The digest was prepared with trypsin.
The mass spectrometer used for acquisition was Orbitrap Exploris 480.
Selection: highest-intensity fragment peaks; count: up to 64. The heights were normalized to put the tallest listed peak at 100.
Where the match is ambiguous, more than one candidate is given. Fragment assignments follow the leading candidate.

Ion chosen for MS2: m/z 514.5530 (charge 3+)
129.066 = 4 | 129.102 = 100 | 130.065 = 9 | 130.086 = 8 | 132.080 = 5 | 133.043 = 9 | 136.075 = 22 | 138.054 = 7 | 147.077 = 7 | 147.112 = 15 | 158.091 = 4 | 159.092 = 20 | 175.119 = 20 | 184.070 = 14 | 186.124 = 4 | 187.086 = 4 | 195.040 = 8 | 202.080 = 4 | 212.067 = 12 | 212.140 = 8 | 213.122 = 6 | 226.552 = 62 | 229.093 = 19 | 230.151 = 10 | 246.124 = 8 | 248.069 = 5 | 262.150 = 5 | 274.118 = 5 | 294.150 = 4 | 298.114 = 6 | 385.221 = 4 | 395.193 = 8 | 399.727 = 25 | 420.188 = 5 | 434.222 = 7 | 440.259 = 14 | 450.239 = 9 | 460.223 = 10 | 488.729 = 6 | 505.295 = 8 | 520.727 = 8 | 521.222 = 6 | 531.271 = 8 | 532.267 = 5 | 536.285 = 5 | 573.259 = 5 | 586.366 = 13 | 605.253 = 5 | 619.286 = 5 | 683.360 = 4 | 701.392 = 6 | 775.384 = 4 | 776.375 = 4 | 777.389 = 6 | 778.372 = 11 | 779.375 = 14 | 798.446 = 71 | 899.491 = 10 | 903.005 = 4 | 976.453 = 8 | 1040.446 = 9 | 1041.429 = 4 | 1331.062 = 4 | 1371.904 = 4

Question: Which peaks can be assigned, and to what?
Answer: 129.102 -> y1-H2O; 130.086 -> y1-NH3; 136.075 -> immonium Y; 147.112 -> y1; 159.092 -> immonium W; 212.067 -> b2-NH3; 229.093 -> b2; 230.151 -> y2-CH4SO; 294.150 -> y2; 298.114 -> b3-H2O; 395.193 -> y3; 420.188 -> y7 2+; 488.729 -> y10-CH4SO 2+; 520.727 -> y10 2+; 605.253 -> y11-NH3 2+; 619.286 -> y5; 976.453 -> y10-CH4SO; 1040.446 -> y10

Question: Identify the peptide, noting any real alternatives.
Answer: NNSWGGSGYSHTM[Oxidation]K
Estimated probability: 99%
Runners-up: nothing close